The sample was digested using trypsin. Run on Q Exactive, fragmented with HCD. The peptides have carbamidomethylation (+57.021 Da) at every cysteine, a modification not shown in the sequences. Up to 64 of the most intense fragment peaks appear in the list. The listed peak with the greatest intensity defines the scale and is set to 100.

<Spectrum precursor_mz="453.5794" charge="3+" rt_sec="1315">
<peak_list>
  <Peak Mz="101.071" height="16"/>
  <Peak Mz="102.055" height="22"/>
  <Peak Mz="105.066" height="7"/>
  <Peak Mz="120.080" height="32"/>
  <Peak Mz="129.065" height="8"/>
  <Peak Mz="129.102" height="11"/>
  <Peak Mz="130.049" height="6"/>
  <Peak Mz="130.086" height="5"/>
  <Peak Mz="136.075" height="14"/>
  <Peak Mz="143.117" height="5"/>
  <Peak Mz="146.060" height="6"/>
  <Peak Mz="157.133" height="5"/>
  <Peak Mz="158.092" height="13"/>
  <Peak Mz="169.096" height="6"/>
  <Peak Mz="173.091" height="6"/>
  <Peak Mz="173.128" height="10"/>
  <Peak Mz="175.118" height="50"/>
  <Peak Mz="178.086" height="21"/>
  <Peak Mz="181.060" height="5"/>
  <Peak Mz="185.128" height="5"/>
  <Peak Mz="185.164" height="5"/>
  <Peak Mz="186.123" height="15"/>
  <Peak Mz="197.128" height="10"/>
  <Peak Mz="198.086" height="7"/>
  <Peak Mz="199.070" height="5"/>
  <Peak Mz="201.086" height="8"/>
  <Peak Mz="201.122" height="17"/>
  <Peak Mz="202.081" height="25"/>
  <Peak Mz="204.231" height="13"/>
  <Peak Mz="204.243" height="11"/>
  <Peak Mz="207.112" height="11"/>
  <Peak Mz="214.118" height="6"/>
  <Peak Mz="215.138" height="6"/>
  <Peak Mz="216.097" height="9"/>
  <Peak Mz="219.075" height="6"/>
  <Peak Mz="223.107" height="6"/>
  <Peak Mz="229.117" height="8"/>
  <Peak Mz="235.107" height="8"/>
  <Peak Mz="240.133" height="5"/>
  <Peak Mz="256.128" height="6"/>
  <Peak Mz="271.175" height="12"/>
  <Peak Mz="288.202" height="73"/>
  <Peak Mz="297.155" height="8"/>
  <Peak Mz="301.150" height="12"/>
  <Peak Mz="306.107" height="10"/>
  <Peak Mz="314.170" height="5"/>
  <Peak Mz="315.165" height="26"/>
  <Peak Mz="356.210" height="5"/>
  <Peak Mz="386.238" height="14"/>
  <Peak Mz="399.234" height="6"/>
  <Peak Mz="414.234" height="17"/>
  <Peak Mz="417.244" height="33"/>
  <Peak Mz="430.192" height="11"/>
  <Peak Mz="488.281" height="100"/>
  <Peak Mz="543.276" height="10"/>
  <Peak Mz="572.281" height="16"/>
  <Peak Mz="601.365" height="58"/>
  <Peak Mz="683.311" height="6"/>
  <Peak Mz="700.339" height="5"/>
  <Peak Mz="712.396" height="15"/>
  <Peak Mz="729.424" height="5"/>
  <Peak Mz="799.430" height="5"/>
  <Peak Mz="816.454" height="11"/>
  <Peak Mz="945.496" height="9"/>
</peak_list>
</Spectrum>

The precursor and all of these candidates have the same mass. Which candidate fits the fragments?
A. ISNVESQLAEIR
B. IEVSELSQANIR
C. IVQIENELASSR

A

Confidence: near certain
Fragment ions: 175.118 [y(1)] | 288.202 [y(2)] | 417.244 [y(3)] | 488.281 [y(4)] | 601.365 [y(5)] | 729.424 [y(6)] | 816.454 [y(7)] | 945.496 [y(8)] | 201.122 [b(2)] | 315.165 [b(3)] | 414.234 [b(4)] | 543.276 [b(5)] | 158.092 [y(1)-NH3] | 271.175 [y(2)-NH3] | 399.234 [y(3)-H2O] | 712.396 [y(6)-NH3] | 356.210 [y(6)-H2O++] | 799.430 [y(7)-NH3] | 297.155 [b(3)-H2O] | 173.128 [a(2)] | 386.238 [a(4)] | 157.133 [LA-CO internal] | 173.091 [AE-CO internal] | 185.128 [LA internal] | 186.123 [NV-CO internal] | 198.086 [SQ-H2O internal] | 201.086 [AE internal] | 202.081 [SN internal] | 214.118 [NV internal] | 216.097 [SQ internal] | 229.117 [VE internal] | 301.150 [SNV internal] | 314.170 [LAE internal] | 430.192 [SNVE internal] | 101.071 [imm(Q)] | 102.055 [imm(E)]